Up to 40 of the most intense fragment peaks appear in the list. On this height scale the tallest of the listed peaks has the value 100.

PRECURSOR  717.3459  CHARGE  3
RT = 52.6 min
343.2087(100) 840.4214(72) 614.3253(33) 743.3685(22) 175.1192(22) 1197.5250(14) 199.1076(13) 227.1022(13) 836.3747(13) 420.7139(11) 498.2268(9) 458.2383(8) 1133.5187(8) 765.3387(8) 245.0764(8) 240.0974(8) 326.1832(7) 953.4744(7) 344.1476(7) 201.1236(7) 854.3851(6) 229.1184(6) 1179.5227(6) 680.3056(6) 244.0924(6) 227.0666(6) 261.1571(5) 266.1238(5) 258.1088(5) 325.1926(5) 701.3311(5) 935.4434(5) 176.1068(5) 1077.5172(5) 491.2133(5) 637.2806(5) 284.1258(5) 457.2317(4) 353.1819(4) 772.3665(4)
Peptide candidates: {"EQLM(+15.99)HQAVEDLPEGVDPAR": 0.99}
Theoretical neutral mass: 2149.0110 Da | Mass error: +2.3 ppm | Intensity explained: 86% | Bond coverage: 9 of 18 | Protein: Villin-like protein (VILL, O15195) | Species: Homo sapiens | Neutral mass: 2149.016 Da | Stretches of unproven order: E1-Q2, L3-A7, V8-D10, G14-V15, P17-A18
Peak annotations: y3 at 343.2087, y8 at 840.4214, y6 at 614.3253, y7 at 743.3685, y1 at 175.1192, b10 at 1197.5250, int. PE-28 at 199.1076, int. PE at 227.1022, b7-18 at 836.3747, y8^2 at 420.7139, y4 at 458.2383, b10-64 at 1133.5187, b6-18 at 765.3387, int. ED at 245.0764, b2-18 at 240.0974, y3-17 at 326.1832, int. VED at 344.1476, int. VE-28 at 201.1236, b7 at 854.3851, int. VE at 229.1184, int. ED-18 at 227.0666, int. HQ at 266.1238, b2 at 258.1088, b8-18 at 935.4434, b5-18 at 637.2806, int. PEG at 284.1258, int. VEDL at 457.2317, b3-18 at 353.1819

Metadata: Organism of origin: Homo sapiens. Peptides were produced with trypsin as the protease. These are HCD spectra acquired on Q Exactive HF.